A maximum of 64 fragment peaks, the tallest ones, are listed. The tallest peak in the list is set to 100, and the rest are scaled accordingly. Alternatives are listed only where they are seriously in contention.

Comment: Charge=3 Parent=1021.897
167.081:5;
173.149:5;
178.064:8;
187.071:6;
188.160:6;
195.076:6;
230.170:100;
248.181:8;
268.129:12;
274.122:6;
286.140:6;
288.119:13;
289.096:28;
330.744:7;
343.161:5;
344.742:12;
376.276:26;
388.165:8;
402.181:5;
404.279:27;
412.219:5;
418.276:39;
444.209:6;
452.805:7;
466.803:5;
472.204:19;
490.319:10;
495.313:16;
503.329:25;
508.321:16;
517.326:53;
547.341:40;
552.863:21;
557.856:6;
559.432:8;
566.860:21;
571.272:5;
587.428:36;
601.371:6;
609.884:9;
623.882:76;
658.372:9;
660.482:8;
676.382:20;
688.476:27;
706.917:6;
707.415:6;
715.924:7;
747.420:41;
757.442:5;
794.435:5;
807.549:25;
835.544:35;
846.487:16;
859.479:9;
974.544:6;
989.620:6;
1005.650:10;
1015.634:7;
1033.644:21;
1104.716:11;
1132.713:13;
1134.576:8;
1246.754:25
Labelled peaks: 376.276 = y1, 490.319 = y2, 547.341 = y3, 676.382 = y4, 747.420 = y5, 846.487 = y6, 974.544 = y7, 1134.576 = y8, 587.428 = b1, 688.476 = b2, 344.742 = b2++, 835.544 = b3, 418.276 = b3++, 466.803 = b4++, 1033.644 = b5, 517.326 = b5++, 1132.713 = b6, 566.860 = b6++, 1246.754 = b7, 623.882 = b7++, 715.924 = b9++, 859.479 = b12++, 658.372 = y4-H2O, 1015.634 = b5-H2O, 508.321 = b5-H2O++, 557.856 = b6-H2O++, 706.917 = b9-H2O++, 707.415 = b9-NH3++, 757.442 = b10-H2O++, 559.432 = a1, 660.482 = a2, 807.549 = a3, 1005.650 = a5, 1104.716 = a6, 187.071 = int(GE), 268.129 = int(PST-H2O), 274.122 = int(IC[Carbamidomethyl]), 286.140 = int(PST), 288.119 = int(TGE), 289.096 = int(C[Carbamidomethyl]Q), 343.161 = int(PSTG), 388.165 = int(C[Carbamidomethyl]QV), 402.181 = int(IC[Carbamidomethyl]Q), 412.219 = int(PTVN), 472.204 = int(PSTGE), 571.272 = int(PSTGEV), 230.170 = intact tag
Possible peptides:
  [TMT6plex]-K[TMT6plex]TFPTVNPSTGEVIC[Carbamidomethyl]QVAEGNK[TMT6plex]: 99%
PTMs: a TMT 6/10/11-plex tag on the N-terminus, a TMT 6/10/11-plex tag on K1, carbamidomethylation on C15 and a TMT 6/10/11-plex tag on K22 | Formula: C126[13C]12H226N31[15N]3O41S | Intensity explained: 84% | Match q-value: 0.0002 | Order taken from the database: P8-S9, T10-E12, V13-I14

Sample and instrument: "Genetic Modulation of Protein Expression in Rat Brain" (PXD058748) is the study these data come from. Material from Rattus norvegicus was analysed. Recorded for this sample: material: whole brain. Cleaved with trypsin. Instrument: Orbitrap Fusion; fragmentation: HCD.